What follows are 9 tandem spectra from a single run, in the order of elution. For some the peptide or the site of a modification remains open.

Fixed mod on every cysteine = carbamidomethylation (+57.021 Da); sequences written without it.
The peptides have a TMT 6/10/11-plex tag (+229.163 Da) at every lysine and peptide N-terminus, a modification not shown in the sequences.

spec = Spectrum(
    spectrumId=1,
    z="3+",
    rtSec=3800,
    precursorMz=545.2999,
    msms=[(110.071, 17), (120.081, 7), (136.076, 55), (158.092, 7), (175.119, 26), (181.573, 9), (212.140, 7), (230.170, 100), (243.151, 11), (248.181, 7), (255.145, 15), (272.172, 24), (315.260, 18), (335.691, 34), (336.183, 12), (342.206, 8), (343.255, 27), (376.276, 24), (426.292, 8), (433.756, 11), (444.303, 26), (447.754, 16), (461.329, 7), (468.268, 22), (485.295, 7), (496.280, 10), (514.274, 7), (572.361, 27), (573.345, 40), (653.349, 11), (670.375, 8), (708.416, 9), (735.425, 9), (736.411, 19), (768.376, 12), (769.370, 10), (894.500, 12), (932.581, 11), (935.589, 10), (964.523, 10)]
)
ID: LTQ(+0.98)YIDGQGRPR
How sure: highly likely, 95%
Matched intensity: 69%; Observed mass: 1632.878 Da
Interpreted peaks: 136.076 is imm. Y; 158.092 is y1-NH3; 175.119 is y1; 230.170 is tag ion; 243.151 is y4++; 255.145 is y2-NH3; 272.172 is y2; 315.260 is a1; 335.691 is y6++; 343.255 is b1; 426.292 is b2-H2O; 444.303 is b2; 468.268 is y4-NH3; 485.295 is y4; 573.345 is b3; 653.349 is y6-NH3; 670.375 is y6; 708.416 is a4; 736.411 is b4; 768.376 is y7-NH3; 964.523 is b6

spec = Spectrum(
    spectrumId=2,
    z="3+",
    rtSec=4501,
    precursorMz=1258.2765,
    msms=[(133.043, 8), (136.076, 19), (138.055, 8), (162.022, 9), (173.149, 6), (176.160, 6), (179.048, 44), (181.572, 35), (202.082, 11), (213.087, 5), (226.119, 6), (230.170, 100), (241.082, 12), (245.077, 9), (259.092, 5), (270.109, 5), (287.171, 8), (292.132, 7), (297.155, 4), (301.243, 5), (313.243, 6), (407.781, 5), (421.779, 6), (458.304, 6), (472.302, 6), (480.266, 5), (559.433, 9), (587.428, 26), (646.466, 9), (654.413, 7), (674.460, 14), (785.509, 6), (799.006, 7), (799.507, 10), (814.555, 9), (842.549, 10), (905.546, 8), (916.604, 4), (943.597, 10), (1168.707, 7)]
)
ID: KSPATPQAKPDGAAGM(+15.99)AAEEEEDEYSGGLC via the M+3 peak
How sure: highly likely, 85%
Matched intensity: 68%; Source protein: Gamma-soluble NSF attachment protein (Napg, Q9CWZ7); Observed mass: 3771.808 Da (M+3 peak)
Interpreted peaks: 133.043 is imm. C(cam); 136.076 is imm. Y; 179.048 is y1; 202.082 is int SGG; 230.170 is tag ion; 270.109 is int PDG; 292.132 is y2; 297.155 is int PQA; 421.779 is b4++; 472.302 is b5++; 559.433 is a1; 587.428 is b1; 646.466 is a2; 654.413 is int PQAK; 674.460 is b2; 799.006 is b9++; 799.507 is b9++ iso1; 814.555 is a4; 842.549 is b4; 943.597 is b5; 1168.707 is b7

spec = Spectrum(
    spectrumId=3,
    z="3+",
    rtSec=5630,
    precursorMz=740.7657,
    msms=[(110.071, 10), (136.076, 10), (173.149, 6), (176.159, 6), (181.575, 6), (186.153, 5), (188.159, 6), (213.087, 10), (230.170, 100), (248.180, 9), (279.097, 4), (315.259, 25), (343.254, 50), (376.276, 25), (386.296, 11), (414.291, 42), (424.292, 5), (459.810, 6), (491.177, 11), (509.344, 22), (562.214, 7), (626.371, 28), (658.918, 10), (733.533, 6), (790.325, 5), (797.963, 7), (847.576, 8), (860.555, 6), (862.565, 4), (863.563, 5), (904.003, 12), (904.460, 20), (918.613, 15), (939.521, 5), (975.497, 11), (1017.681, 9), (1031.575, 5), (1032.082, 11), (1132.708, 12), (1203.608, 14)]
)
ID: IADPTLAEM(+31.99)GKNLK
How sure: less likely, 35%
Observed mass: 2219.275 Da
Interpreted peaks: 213.087 is int DP; 230.170 is tag ion; 315.259 is a1; 343.254 is b1; 376.276 is y1; 386.296 is a2; 414.291 is b2; 509.344 is y5++; 626.371 is b4; 797.963 is y10++; 904.003 is y12++; 939.521 is y13++; 1017.681 is y5; 1203.608 is b9

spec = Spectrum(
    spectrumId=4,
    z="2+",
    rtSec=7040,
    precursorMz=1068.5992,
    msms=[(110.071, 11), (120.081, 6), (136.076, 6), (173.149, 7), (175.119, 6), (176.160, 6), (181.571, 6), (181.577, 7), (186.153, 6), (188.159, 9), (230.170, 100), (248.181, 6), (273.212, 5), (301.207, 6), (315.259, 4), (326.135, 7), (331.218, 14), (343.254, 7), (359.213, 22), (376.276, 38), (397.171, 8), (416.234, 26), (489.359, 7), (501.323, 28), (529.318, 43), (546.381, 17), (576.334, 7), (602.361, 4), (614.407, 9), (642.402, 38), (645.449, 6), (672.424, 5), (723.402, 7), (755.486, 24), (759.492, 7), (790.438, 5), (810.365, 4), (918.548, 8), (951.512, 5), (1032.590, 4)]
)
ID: EGLLLYNTEN(+0.98)NVGLK
How sure: highly likely, 90%
Matched intensity: 74%; Source protein: Tetraspanin-9 (Tspan9, Q8BJU2); Observed mass: 2135.184 Da
Interpreted peaks: 136.076 is imm. Y; 230.170 is tag ion; 331.218 is a1; 359.213 is b1; 376.276 is y1; 416.234 is b2; 489.359 is y2; 501.323 is a3; 529.318 is b3; 546.381 is y3; 614.407 is a4; 642.402 is b4; 645.449 is y4; 755.486 is b5; 759.492 is y5; 918.548 is b6; 1032.590 is b7

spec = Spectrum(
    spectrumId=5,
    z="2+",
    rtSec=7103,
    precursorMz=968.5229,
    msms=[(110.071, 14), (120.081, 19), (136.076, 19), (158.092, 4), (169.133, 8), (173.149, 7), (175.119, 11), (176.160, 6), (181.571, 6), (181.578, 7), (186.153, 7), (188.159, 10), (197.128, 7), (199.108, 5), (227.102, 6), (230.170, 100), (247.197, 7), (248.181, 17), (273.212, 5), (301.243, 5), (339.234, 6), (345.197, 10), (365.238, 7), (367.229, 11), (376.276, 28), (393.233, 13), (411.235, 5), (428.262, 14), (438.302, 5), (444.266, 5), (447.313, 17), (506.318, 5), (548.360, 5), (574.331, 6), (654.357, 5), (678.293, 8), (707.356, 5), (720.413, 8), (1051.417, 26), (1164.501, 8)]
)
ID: W(+31.99)DDSGNDIIVLAK
How sure: about even, 40%
Observed mass: 1935.031 Da
Interpreted peaks: 230.170 is tag ion; 376.276 is y1; 447.313 is y2; 678.293 is b3; 1051.417 is b7; 1164.501 is b8

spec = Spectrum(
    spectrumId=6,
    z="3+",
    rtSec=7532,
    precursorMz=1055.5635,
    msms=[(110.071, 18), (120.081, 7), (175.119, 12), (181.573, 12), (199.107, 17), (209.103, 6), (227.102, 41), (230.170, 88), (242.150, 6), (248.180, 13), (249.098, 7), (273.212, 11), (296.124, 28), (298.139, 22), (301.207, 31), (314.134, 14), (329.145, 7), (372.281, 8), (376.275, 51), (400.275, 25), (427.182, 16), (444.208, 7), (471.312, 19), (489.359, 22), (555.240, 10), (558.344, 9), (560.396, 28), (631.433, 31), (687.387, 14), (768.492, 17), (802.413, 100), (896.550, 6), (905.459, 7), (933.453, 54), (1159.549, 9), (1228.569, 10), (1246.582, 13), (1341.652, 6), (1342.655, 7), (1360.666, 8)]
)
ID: AVASEDMPESLPEAEQLLQQHAAIK via the M+1 peak
How sure: almost certain, 99%
Matched intensity: 92%; Source protein: Spectrin beta chain, erythrocytic (Sptb, P15508); Observed mass: 3163.669 Da (M+1 peak)
Interpreted peaks: 110.071 is imm. H; 199.107 is int PE-CO; 209.103 is int HA; 227.102 is int PE; 230.170 is tag ion; 242.150 is int QL; 273.212 is a1; 296.124 is int PES-H2O; 298.139 is int PEA; 301.207 is b1; 314.134 is int PES; 329.145 is int AEQ; 372.281 is a2; 376.275 is y1; 400.275 is b2; 427.182 is int PEAE; 471.312 is b3; 489.359 is y2; 555.240 is int PEAEQ; 558.344 is b4; 560.396 is y3; 631.433 is y4; 687.387 is b5; 768.492 is y5; 802.413 is b6; 896.550 is y6; 905.459 is a7; 933.453 is b7; 1159.549 is b9; 1228.569 is b10-H2O; 1246.582 is b10; 1341.652 is b11-H2O; 1342.655 is b11-H2O iso1

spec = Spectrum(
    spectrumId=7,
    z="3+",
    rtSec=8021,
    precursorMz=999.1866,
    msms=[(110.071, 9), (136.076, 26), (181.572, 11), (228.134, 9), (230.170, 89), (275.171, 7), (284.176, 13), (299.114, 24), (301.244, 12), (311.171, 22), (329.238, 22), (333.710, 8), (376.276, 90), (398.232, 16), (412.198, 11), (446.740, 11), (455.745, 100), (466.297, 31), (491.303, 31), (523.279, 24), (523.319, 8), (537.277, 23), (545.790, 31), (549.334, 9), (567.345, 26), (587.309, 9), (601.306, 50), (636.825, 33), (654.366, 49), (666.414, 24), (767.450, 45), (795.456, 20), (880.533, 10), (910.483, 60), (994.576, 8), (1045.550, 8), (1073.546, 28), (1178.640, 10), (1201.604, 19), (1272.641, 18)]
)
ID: VHTVEDYQAIVDAEW(+15.99)NILYDK
How sure: more likely than not, 70%
Observed mass: 2994.538 Da
Interpreted peaks: 110.071 is imm. H; 136.076 is imm. Y; 228.134 is int NI; 230.170 is tag ion; 275.171 is b3-H2O++; 284.176 is b3++; 301.244 is a1; 329.238 is b1; 333.710 is b4++; 376.276 is y1; 398.232 is b5++; 446.740 is b6-H2O++; 455.745 is b6++; 466.297 is b2; 491.303 is y2; 537.277 is b7++; 549.334 is b3-H2O; 567.345 is b3; 601.306 is b8++; 636.825 is b9++; 654.366 is y3; 666.414 is b4; 767.450 is y4; 795.456 is b5; 880.533 is y5; 910.483 is b6; 994.576 is y6; 1045.550 is a7; 1073.546 is b7; 1178.640 is y7-H2O; 1201.604 is b8; 1272.641 is b9

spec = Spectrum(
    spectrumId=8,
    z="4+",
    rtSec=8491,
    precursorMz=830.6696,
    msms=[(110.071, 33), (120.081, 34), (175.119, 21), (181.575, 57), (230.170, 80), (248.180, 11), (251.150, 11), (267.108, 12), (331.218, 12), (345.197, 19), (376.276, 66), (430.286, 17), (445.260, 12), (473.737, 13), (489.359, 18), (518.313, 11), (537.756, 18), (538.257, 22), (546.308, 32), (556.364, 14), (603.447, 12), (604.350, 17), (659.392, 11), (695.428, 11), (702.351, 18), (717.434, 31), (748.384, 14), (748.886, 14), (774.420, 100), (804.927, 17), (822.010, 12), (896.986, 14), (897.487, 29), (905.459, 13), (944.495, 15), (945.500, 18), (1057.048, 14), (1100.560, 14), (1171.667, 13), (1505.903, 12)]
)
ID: TNTLDMQSSGFDALLHEVQEIRETQAR via the M+1 peak
How sure: highly likely, 90%
Matched intensity: 51%; Source protein: Transmembrane and coiled-coil domains protein 1 (Tmcc1, Q69ZZ6); Observed mass: 3318.649 Da (M+1 peak)
Interpreted peaks: 110.071 is imm. H; 120.081 is imm. F; 175.119 is y1; 230.170 is tag ion; 331.218 is b1; 445.260 is b2; 518.313 is a3; 546.308 is b3; 659.392 is b4; 748.384 is y12++; 748.886 is y12++ iso1; 774.420 is b5; 804.927 is y13++; 896.986 is y15++; 897.487 is y15++ iso1; 905.459 is b6; 945.500 is y16-H2O++

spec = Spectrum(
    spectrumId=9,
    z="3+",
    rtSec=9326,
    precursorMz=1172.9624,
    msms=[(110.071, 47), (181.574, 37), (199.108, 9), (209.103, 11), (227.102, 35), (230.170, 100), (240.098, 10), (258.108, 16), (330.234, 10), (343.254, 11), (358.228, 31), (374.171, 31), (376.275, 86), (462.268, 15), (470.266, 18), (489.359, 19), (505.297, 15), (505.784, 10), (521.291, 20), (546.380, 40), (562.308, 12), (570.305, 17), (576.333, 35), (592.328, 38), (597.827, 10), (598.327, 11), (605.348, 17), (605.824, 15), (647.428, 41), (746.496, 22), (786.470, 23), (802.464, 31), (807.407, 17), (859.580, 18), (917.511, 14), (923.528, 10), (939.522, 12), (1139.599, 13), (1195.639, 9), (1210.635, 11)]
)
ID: QFAP(+15.99)IHAEAPEFIEM(+15.99)SVEQEILVTGIK
How sure: less likely, 30%
Not ruled out: QFAPIH(+15.99)AEAPEFIEM(+15.99)SVEQEILVTGIK (less likely, 30%)
Positional isomers that this scan does not fully resolve.
Observed mass: 3515.865 Da
Interpreted peaks (first sequence): 110.071 is imm. H; 199.108 is int PE-CO; 209.103 is int HA; 227.102 is int PE; 230.170 is tag ion; 240.098 is int EQ-H2O; 258.108 is int EQ; 330.234 is a1; 358.228 is b1; 374.171 is int PEF; 376.275 is y1; 470.266 is b6++; 489.359 is y2; 505.297 is b2; 505.784 is b7++; 546.380 is y3; 570.305 is b8++; 576.333 is b3; 605.824 is b9++; 647.428 is y4; 746.496 is y5; 802.464 is b5; 859.580 is y6; 939.522 is b6; 1139.599 is b8; 1210.635 is b9

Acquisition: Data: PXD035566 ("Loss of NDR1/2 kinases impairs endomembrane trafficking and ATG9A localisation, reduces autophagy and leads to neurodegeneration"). Species of origin: Mus musculus. Sample details: strain: C57BL/6J background; material: hippocampus; time: postnatal day 20; extract: total proteome (phospho-enrichment flow-through), high-pH reversed-phase fraction; tmt mix: 5 control and 5 Ndr1/2 double knockout hippocampi; fraction: high-pH fraction 4. The digestion used trypsin. Fragment spectra were generated by HCD and measured on Orbitrap Eclipse.